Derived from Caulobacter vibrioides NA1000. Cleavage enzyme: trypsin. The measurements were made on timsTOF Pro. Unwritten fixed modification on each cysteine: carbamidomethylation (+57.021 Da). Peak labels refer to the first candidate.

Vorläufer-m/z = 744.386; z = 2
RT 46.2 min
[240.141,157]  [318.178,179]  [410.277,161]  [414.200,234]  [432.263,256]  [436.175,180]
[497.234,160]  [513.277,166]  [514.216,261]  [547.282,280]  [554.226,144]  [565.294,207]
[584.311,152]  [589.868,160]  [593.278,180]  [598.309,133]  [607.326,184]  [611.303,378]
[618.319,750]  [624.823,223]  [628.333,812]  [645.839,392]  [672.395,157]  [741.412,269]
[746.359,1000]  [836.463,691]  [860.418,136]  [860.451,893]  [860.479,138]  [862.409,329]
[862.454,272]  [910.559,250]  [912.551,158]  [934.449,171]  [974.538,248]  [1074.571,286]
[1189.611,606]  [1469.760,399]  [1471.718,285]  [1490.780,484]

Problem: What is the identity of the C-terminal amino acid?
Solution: The residue is arginine (R).

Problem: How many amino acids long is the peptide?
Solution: A total of 14 residues.

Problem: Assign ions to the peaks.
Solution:
- y4+, 432.263
- y5+ +D, 547.282
- y6+ +A, 618.319
- y8+ +IE, 860.451
- y10+ +TL, 1074.571
- y11+ +D, 1189.611
- b4+, 414.200
- b6+ +TL, 628.333
- b7+ +I, 741.412
- b5-H2O+, 497.234
- b6-NH3+, 611.303

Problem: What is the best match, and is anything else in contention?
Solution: ANIDTLIEADLSGR - almost certain, 99%

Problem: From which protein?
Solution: Biotin synthesis protein bioC (bioC, A0A0H3C6I4), residues 73 to 86.

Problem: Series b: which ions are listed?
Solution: b4, b6 and b7.